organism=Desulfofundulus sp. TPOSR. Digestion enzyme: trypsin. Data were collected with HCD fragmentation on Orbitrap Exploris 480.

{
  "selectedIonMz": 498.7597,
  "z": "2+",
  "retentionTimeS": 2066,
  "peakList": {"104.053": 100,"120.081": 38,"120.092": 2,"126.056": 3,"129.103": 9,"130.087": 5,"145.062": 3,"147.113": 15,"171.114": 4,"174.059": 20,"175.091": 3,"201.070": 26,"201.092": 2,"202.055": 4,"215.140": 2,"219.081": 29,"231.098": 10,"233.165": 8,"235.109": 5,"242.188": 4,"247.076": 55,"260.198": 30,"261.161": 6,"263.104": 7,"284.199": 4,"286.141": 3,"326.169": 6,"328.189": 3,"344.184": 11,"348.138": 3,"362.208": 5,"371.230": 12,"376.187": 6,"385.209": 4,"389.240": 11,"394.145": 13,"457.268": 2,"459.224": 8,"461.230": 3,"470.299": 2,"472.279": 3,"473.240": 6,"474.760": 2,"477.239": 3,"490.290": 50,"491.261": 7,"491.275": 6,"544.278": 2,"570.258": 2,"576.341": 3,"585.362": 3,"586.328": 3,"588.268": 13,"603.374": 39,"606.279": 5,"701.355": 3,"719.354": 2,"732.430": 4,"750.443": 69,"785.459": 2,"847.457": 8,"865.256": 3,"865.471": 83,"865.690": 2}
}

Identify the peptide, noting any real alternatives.
MDFLTELK
Est. probability: 99%

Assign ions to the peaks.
[(147.113, "y1 +K"), (260.198, "y2 +L"), (389.240, "y3 +E"), (490.290, "y4 +T"), (603.374, "y5 +L"), (750.443, "y6 +F"), (865.471, "y7 +D"), (247.076, "b2 +MD"), (394.145, "b3 +F"), (129.103, "y1-H2O"), (130.087, "y1-NH3"), (242.188, "y2-H2O"), (371.230, "y3-H2O"), (472.279, "y4-H2O"), (585.362, "y5-H2O"), (732.430, "y6-H2O"), (847.457, "y7-H2O"), (219.081, "a2"), (215.140, "int LT"), (231.098, "int TE"), (233.165, "int FL-CO"), (235.109, "int DF-CO"), (261.161, "int FL"), (263.104, "int DF"), (344.184, "int LTE"), (362.208, "int FLT"), (376.187, "int DFL"), (457.268, "int LTEL"), (477.239, "int DFLT"), (104.053, "Imm-M"), (120.081, "Imm-F")]

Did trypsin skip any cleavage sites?
It has none.

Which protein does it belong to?
Farnesyl diphosphate synthase (SAMN02745219_02213, A0A1M6I681, Desulfofundulus thermosubterraneus), residues 1 to 8.

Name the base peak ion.
Ion Imm-M is the peak at m/z 104.053: the immonium ion of methionine.